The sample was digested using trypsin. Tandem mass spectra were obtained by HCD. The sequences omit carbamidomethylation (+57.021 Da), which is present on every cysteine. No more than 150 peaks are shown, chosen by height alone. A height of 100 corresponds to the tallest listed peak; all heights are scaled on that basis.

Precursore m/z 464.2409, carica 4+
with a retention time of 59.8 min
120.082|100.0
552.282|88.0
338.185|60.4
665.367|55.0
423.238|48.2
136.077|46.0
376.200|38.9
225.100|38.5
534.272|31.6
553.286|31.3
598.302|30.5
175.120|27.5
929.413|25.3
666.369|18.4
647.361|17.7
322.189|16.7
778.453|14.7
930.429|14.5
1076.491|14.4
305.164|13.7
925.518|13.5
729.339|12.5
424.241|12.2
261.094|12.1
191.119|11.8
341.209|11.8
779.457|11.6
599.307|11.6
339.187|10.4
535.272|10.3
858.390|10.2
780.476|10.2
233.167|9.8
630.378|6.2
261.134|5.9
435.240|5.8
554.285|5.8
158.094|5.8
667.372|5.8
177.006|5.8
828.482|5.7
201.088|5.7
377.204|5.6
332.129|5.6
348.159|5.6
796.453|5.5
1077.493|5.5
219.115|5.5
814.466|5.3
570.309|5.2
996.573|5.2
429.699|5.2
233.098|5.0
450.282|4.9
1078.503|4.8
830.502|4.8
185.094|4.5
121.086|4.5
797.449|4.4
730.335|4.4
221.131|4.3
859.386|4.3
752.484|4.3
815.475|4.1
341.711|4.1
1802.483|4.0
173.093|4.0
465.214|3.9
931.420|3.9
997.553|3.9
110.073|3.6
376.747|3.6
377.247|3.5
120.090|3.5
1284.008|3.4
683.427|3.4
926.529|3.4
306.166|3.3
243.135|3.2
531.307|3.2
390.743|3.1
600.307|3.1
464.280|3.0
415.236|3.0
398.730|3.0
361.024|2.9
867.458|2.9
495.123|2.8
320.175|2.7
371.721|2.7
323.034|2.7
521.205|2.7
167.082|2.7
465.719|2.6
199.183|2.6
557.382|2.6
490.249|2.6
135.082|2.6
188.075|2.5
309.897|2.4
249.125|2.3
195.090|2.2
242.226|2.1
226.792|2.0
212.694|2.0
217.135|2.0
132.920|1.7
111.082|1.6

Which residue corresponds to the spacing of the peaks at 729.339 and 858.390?
The residue mass of glutamate (E) is 129.043, which matches the gap of 129.051.

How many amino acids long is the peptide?
The peptide has 15 residues.

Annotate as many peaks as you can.
ion	m/z
y1	175.120
y2	322.189
y3	423.238
y4	552.282
y5	665.367
y6	778.453
y7	925.518
b2	225.100
b3	338.185
b4	435.240
b5	598.302
b6	729.339
b7	858.390
b7 2+	429.699
b8	929.413
b9	1076.491
y1-NH3	158.094
y2-NH3	305.164
y4-H2O	534.272
y5-H2O	647.361
b3-H2O	320.175
a5	570.309
internal EA-CO	173.093
internal AF-CO	191.119
internal EA	201.088
internal AF	219.115
internal TF-CO	221.131
internal ME-CO	233.098
internal LE	243.135
internal TF	249.125
internal ME	261.094
internal MEA	332.129
internal EAF	348.159
imm(H)	110.073
imm(F)	120.082
imm(Y)	136.077
imm(F) isotope	121.086
y2-NH3 isotope	306.166
b3 isotope	339.187
y3 isotope	424.241
y4-H2O isotope	535.272
y4 isotope	553.286
y4 2nd isotope	554.285
b5 isotope	599.307
b5 2nd isotope	600.307
y5 isotope	666.369
y5 2nd isotope	667.372
y6 isotope	779.457
b7 isotope	859.386
y7 isotope	926.529
b9 isotope	1077.493
b9 2nd isotope	1078.503

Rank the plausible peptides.
1. SHLPYMEAFILETFR (confidence 99%)

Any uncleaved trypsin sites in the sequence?
It has none.

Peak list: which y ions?
y1, y2, y3, y4, y5, y6 and y7.